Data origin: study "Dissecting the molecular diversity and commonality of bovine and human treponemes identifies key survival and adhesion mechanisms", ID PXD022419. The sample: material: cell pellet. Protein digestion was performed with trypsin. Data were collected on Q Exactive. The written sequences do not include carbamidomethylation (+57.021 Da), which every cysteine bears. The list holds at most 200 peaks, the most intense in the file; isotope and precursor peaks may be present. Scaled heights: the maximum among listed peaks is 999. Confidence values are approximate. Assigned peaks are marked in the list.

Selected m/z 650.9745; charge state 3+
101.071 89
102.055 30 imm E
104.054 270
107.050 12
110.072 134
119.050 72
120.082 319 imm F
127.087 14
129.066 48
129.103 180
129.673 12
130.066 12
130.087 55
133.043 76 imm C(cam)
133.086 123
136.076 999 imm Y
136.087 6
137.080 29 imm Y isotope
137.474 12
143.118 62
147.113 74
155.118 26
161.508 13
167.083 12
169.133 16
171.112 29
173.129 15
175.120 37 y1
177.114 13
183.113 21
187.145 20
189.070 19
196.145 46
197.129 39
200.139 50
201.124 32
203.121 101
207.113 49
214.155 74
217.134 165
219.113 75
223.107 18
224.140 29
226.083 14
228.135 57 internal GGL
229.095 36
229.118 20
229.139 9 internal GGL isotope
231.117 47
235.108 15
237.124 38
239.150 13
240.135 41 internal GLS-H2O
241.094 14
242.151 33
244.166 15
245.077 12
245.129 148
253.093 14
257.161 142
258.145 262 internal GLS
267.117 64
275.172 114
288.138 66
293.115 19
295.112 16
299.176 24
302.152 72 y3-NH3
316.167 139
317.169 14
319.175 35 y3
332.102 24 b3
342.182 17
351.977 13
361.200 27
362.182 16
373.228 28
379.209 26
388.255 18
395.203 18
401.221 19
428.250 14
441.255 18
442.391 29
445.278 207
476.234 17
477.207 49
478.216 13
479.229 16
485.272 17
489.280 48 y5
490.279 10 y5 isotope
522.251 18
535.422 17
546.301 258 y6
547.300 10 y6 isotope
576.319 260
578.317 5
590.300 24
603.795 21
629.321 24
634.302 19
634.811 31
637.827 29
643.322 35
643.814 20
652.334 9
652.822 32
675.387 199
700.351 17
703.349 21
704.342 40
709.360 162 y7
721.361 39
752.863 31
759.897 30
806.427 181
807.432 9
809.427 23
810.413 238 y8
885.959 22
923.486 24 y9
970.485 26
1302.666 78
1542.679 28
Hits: {"GNCISYEGFITYGGLSGR": "very likely, 90%"}
Mass error: +3.8 ppm | Bond coverage: 8 of 17 | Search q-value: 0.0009 | Source protein: Tryptophanase (tnaA, A0AAE6M6Z0) | Precursor neutral mass: 1949.902 Da | Order taken from the database: G1-C3, I4-F9, G14-L15, S16-G17
Likely also present: QIHDLNKENNLPFAYMVMGIQK (4+, m/z 651.59): 147.113 y1, 242.151 b2, 275.172 y2, 379.209 b3, 388.255 y3, 445.278 y4, 576.319 y5, 675.387 y6, 721.361 b6, 806.427 y7